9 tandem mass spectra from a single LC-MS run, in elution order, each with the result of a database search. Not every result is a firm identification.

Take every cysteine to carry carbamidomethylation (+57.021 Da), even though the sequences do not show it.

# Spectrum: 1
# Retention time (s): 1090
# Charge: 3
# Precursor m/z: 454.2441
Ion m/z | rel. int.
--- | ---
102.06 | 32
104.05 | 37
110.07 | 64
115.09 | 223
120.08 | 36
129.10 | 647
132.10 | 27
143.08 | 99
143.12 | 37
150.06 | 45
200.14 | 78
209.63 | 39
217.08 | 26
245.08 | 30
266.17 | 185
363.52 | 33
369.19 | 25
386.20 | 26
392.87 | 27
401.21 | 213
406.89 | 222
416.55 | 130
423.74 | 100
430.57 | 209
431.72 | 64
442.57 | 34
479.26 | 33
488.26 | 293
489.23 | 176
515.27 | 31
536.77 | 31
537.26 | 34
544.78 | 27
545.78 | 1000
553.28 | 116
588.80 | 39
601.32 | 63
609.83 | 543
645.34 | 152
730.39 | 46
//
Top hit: AAKDEVSESRRL
Estimated probability: 99%
Elemental formula: C55H97N19O21
Bonds covered: 8 of 11
Observed mass: 1359.710 Da
Peptide ends: one end was not made by the enzyme
Order taken from the database: V6-E8, S9-R10
Explained peaks: 545.78 (y9 2+); 609.83 (y10 2+); 488.26 (y8 2+); 115.09 (a2); 406.89 (y10 3+); 430.57 (y11 3+); 266.17 (y4 2+); 645.34 (y11 2+); 423.74 (y7 2+); 143.08 (b2); 200.14 (AK internal); 601.32 (y10-NH3 2+); 730.39 (y6-NH3); 537.26 (b10 2+); 479.26 (y8-H2O 2+); 102.06 (imm. E); 536.77 (y9-H2O 2+); 245.08 (DE internal); 132.10 (y1); 217.08 (SE internal); 386.20 (b4)

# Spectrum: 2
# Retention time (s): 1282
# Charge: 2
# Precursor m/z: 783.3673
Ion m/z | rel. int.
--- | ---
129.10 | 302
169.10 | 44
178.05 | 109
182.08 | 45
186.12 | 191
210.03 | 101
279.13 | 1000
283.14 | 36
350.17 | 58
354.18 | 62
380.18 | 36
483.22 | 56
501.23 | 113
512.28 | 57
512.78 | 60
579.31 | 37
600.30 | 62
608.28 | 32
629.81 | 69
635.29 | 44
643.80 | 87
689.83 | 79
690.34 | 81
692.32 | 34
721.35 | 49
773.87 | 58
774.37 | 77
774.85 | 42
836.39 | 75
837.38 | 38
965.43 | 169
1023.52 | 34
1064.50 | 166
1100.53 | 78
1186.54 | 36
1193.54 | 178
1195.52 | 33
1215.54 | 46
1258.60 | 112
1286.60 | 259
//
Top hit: ADGKEVEDRQSAPY isolated at M+1
Estimated probability: 99%
Elemental formula: C65H101N19O26
Bonds covered: 9 of 13
Observed mass: 1564.720 Da (M+1 peak)
Order taken from the database: A1-D2, G3-K4, R9-S11
Explained peaks: 279.13 (y2); 1286.60 (b12); 186.12 (GK internal); 1193.54 (y10); 965.43 (y8); 1064.50 (y9); 501.23 (b5); 1258.60 (a12); 643.80 (b12 2+); 690.34 (y12 2+ M+1); 689.83 (y12 2+); 774.37 (precursor-H2O 2+ M+1); 836.39 (y7); 354.18 (b4-H2O); 600.30 (b6); 350.17 (y3); 773.87 (precursor-H2O 2+); 483.22 (y8 2+); 721.35 (y6); 182.08 (y1); 635.29 (b12-NH3 2+); 169.10 (AP internal); 692.32 (b13 2+); 608.28 (b11 2+)

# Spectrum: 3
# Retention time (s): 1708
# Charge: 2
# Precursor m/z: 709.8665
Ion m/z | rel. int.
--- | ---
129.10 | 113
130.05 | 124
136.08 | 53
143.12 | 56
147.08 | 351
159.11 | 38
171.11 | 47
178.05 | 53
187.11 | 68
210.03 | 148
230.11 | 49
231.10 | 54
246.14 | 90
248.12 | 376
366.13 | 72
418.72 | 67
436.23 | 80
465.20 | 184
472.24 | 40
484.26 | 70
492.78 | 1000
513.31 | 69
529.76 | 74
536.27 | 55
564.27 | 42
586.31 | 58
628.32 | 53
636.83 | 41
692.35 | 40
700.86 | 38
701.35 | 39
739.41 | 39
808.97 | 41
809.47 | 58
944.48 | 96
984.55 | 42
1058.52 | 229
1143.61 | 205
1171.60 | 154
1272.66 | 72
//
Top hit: AVGRVGSTSENITQ
Estimated probability: 90%
Elemental formula: C57H99N19O23
Bonds covered: 5 of 13
Observed mass: 1417.718 Da
Peptide ends: one end was not made by the enzyme
Order taken from the database: A1-V2, G3-E10
Explained peaks: 248.12 (y2); 147.08 (y1); 1058.52 (b11); 1143.61 (a12); 1171.60 (b12); 130.05 (y1-NH3); 944.48 (b10); 529.76 (b11 2+); 1272.66 (b13); 586.31 (b12 2+); 143.12 (a2); 231.10 (y2-NH3); 628.32 (b13-NH3 2+); 230.11 (y2-H2O); 171.11 (b2); 636.83 (b13 2+); 701.35 (precursor-NH3 2+); 700.86 (precursor-H2O 2+)

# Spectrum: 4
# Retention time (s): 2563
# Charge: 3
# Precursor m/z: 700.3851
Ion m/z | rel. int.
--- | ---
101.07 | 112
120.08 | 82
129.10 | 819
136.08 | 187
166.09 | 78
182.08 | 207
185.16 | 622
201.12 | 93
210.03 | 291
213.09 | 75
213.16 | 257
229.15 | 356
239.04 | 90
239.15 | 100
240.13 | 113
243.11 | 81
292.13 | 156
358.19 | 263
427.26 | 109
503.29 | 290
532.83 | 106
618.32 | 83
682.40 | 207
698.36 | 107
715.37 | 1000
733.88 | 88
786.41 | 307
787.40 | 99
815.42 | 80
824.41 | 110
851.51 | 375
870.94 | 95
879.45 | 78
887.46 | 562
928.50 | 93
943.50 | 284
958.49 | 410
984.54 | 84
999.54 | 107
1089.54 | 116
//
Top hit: IVKQGKINQMATAPDSQRL isolated at M+1
Estimated probability: 99%
Elemental formula: C89H156N28O28S
Bonds covered: 10 of 18
Observed mass: 2098.133 Da (M+1 peak)
Order taken from the database: I1-V2, G5-Q9, S16-L19
Explained peaks: 715.37 (y6); 185.16 (a2); 887.46 (y8); 958.49 (y9); 786.41 (y7); 503.29 (y4); 943.50 (y17 2+); 358.19 (y6 2+); 213.16 (b2); 1089.54 (y10); 101.07 (imm. Q); 870.94 (y16-NH3 2+); 618.32 (y5); 243.11 (NQ internal); 815.42 (y15 2+); 879.45 (y16 2+); 213.09 (PD internal)

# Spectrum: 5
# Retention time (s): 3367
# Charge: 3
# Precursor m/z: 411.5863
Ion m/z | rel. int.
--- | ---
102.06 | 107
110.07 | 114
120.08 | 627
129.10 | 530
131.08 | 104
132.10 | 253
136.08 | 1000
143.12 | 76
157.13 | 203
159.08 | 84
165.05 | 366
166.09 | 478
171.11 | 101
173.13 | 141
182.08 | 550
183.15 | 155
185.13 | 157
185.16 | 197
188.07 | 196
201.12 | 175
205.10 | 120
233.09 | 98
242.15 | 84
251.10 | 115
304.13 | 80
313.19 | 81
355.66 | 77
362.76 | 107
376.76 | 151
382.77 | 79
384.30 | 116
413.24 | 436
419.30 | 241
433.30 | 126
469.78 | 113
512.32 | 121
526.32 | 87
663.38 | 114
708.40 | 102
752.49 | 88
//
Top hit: TPKKIIAIANY isolated at M+1
Estimated probability: 80%
Observed mass: 1231.737 Da (M+1 peak)
Explained peaks: 136.08 (imm. Y); 182.08 (y1); 376.76 (b7 2+); 433.30 (b8 2+); 171.11 (a2); 752.49 (b7)

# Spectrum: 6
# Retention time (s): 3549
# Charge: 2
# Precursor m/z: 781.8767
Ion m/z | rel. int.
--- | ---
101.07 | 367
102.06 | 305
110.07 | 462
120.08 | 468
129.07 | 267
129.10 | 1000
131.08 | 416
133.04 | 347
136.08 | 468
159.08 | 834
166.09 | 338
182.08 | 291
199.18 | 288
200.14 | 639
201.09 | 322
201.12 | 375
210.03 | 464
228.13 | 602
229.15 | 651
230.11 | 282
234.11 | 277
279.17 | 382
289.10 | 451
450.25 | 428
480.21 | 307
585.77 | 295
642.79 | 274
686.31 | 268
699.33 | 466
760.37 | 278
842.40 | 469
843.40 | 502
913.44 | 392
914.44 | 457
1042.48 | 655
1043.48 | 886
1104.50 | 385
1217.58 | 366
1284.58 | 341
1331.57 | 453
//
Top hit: SAAGSQKEGPEGANLF
Estimated probability: 90%
Elemental formula: C66H103N19O25
Bonds covered: 7 of 15
Observed mass: 1561.739 Da
Peptide ends: one end was not made by the enzyme
Order taken from the database: S1-A2, G4-P10, G12-A13
Explained peaks: 159.08 (b2); 1042.48 (b11); 120.08 (imm. F); 699.33 (b15 2+); 914.44 (b10 M+1); 131.08 (a2); 913.44 (b10); 279.17 (y2); 101.07 (imm. Q); 1284.58 (b14); 166.09 (y1); 102.06 (imm. E); 585.77 (b13 2+); 230.11 (b3); 642.79 (b14 2+)

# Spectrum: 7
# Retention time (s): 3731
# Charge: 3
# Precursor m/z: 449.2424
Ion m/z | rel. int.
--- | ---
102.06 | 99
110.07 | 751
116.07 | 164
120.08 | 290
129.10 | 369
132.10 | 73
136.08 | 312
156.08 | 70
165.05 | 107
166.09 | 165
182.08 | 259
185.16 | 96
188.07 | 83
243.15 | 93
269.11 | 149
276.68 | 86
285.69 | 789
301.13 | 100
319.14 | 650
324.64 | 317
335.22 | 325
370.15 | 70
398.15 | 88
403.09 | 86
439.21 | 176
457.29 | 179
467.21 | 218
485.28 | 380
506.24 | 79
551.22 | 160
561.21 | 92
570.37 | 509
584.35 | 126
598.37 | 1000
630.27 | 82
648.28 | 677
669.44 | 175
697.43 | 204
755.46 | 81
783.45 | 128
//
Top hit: LQRSIVPTMHY isolated at M+1
Estimated probability: 99%
Elemental formula: C60H97N17O16S
Bonds covered: 6 of 10
Observed mass: 1344.705 Da (M+1 peak)
Order taken from the database: L1-S4, T8-M9
Explained peaks: 598.37 (b5); 110.07 (imm. H); 648.28 (y5); 319.14 (y2); 570.37 (a5); 485.28 (b4); 324.64 (y5 2+); 136.08 (imm. Y); 182.08 (y1); 467.21 (PTMH internal); 697.43 (b6); 457.29 (a4); 669.44 (a6); 551.22 (y4); 269.11 (MH internal); 301.13 (y2-H2O); 243.15 (b4 2+); 630.27 (y5-H2O); 370.15 (TMH internal)

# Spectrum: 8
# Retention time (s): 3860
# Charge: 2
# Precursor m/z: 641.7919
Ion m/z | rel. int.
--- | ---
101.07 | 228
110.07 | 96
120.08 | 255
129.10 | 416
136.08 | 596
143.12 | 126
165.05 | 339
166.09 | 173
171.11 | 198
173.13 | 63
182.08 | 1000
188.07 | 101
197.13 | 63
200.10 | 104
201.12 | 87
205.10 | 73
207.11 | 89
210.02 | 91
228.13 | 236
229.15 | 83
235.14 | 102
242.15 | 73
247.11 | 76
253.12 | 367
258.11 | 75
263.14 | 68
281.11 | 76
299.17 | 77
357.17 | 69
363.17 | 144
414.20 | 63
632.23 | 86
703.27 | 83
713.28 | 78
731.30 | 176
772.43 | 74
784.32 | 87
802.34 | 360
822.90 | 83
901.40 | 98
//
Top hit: VAAGDMEGAVQAY isolated at M+1
Estimated probability: 99%
Elemental formula: C54H84N14O20S
Bonds covered: 9 of 12
Observed mass: 1281.569 Da (M+1 peak)
Order taken from the database: V1-A2, M6-G8
Explained peaks: 182.08 (y1); 136.08 (imm. Y); 253.12 (y2); 802.34 (b9); 228.13 (VQ internal); 101.07 (imm. Q); 171.11 (b2); 731.30 (b8); 363.17 (y3-H2O); 143.12 (a2); 200.10 (QA internal); 901.40 (b10); 784.32 (b9-H2O); 299.17 (b4); 258.11 (EGA internal); 242.15 (b3); 357.17 (EGAV internal); 414.20 (b5)

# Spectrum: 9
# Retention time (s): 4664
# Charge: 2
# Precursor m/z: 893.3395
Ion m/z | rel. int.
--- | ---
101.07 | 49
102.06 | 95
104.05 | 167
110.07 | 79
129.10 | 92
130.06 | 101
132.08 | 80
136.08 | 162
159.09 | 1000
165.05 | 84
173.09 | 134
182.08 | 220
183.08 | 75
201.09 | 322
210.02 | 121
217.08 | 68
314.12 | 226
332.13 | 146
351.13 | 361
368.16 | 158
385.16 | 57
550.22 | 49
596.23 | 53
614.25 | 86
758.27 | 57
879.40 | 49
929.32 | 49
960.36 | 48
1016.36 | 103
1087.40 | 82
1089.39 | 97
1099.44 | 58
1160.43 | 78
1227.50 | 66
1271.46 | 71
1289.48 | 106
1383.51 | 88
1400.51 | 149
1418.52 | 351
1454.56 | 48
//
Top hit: EAMASSN(deam)MHEAEEWY
Estimated probability: 90%
Elemental formula: C75H104N18O29S2
Bonds covered: 9 of 14
Observed mass: 1784.664 Da
Order taken from the database: E1-A2, S5-H9
Explained peaks: 159.09 (imm. W); 1418.52 (b13); 201.09 (b2); 314.12 (b3-H2O); 182.08 (y1); 104.05 (imm. M); 136.08 (imm. Y); 368.16 (y2); 1400.51 (b13-H2O); 332.13 (b3); 173.09 (a2); 1289.48 (b12); 1089.39 (b10); 102.06 (a1); 1383.51 (y11); 110.07 (imm. H); 1160.43 (b11); 183.08 (b2-H2O); 1271.46 (b12-H2O); 385.16 (b4-H2O); 596.23 (y9-H2O 2+); 1454.56 (y12); 960.36 (b9)

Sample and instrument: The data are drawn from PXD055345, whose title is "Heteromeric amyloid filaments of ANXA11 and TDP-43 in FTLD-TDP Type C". Sample source (organism): Homo sapiens. Sample details: material: prefrontal cortex, sarkosyl-insoluble filament extract; clinical group: FTLD-TDP type C; extract: sarkosyl-insoluble, chymotrypsin digest; fraction: 1. The enzyme used for digestion was chymotrypsin. Mass spectrometer: Q Exactive Plus. Fragmentation method: HCD.